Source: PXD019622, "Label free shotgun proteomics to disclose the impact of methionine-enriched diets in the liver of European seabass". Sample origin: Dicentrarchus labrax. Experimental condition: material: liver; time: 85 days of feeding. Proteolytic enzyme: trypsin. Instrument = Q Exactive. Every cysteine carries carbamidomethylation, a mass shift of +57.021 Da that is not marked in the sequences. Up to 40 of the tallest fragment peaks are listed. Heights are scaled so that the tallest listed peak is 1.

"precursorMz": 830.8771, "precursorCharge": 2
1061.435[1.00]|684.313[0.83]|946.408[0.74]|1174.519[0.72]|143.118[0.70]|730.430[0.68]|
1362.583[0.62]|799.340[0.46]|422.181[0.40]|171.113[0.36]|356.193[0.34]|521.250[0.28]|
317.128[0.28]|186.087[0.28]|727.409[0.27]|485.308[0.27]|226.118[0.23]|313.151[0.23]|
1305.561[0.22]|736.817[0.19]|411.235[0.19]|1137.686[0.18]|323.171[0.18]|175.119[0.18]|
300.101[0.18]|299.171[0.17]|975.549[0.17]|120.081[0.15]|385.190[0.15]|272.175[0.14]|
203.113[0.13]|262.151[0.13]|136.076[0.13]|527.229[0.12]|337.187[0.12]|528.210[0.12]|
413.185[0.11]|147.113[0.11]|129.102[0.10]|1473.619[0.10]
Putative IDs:
- AVQGMLDFDYVCSR (prob. 0.99)
Modifications: only the fixed ones; Molecular formula: C71H109N19O23S2; Precursor mass error: +0.7 ppm; Measured neutral mass: 1659.740 Da; Order not shown by the fragments: A1-V2
Marked peaks:
120.08: imm(F)
136.08: imm(Y)
143.12: a2
171.11: b2
175.12: y1
186.09: internal QG
262.15: y2
299.17: b3
317.13: internal QGM
356.19: b4
422.18: y3
521.25: y4
684.31: y5
736.82: y12-H2O^2+
799.34: y6
946.41: y7
1061.44: y8
1174.52: y9
1305.56: y10
1362.58: y11
1473.62: y12-NH3